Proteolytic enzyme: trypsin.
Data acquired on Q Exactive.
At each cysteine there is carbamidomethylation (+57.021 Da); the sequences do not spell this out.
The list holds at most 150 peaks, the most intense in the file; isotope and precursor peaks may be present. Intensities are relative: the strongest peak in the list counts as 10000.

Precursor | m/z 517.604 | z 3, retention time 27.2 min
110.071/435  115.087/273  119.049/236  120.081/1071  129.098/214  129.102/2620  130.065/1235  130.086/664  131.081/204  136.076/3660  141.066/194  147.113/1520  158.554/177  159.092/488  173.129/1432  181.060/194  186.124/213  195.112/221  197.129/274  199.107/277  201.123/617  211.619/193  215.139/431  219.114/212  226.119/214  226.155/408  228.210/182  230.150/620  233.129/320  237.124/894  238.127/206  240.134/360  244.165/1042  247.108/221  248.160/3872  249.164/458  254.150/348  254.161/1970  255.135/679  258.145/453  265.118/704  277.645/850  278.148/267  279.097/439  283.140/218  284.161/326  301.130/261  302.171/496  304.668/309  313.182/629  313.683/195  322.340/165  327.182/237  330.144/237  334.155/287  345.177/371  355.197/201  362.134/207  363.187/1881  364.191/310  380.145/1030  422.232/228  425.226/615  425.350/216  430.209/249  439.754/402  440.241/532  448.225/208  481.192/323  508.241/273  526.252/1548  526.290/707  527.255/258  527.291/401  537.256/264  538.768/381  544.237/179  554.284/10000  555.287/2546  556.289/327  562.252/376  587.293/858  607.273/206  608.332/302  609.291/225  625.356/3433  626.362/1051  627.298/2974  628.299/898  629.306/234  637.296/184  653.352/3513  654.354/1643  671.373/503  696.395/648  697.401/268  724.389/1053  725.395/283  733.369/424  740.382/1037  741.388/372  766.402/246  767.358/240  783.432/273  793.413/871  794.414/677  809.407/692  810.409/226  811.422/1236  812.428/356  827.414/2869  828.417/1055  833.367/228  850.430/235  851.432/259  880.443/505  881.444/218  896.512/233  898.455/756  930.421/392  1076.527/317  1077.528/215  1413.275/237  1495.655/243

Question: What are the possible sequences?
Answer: RPWNVASLTYDTK
Confidence in the match: high

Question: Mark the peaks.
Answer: y1-18 (129.102) | y1-17 (130.086) | imm. Y (136.076) | y1 (147.113) | imm. W (159.092) | internal SL-28 (173.129) | internal LT-18 (197.129) | internal SL (201.123) | b3-18^2+ (211.619) | internal LT (215.139) | y2-18 (230.150) | internal TY-28 (237.124) | internal TY-28 isotope (238.127) | internal VAS-18 (240.134) | internal TY-18 (247.108) | y2 (248.160) | y2 isotope (249.164) | b2 (254.161) | internal VAS (258.145) | internal TY (265.118) | b4^2+ (277.645) | b4^2+ isotope (278.148) | internal YD (279.097) | internal SLT-18 (284.161) | internal WN (301.130) | internal SLT (302.171) | b5^2+ (327.182) | y3-18 (345.177) | internal TYD-18 (362.134) | y3 (363.187) | y3 isotope (364.191) | internal TYD (380.145) | b3-18 (422.232) | b3 (440.241) | internal TYDT (481.192) | y4-18 (508.241) | y4 (526.252) | a4 (526.290) | y4 isotope (527.255) | a4 isotope (527.291) | b4-17 (537.256) | b4 (554.284) | b4 isotope (555.287) | b4 2nd isotope (556.289) | y5-18 (609.291) | a5 (625.356) | a5 isotope (626.362) | y5 (627.298) | y5 isotope (628.299) | y5 2nd isotope (629.306) | b5 (653.352) | b5 isotope (654.354) | a6 (696.395) | a6 isotope (697.401) | b6 (724.389) | b6 isotope (725.395) | y6 (740.382) | y6 isotope (741.388) | a7 (783.432) | b7-18 (793.413) | b7-18 isotope (794.414) | y7-18 (809.407) | y7-18 isotope (810.409) | b7 (811.422) | b7 isotope (812.428) | y7 (827.414) | y7 isotope (828.417) | y8-18 (880.443) | y8-18 isotope (881.444) | y8 (898.455)

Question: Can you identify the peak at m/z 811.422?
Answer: m/z 811.422 = b7; the first 7 residues (RPWNVAS), charge 1+.

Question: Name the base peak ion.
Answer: Peak at m/z 554.284, assigned b4: the first 4 residues (RPWN), charge 1+.

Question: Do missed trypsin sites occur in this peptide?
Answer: The peptide contains none.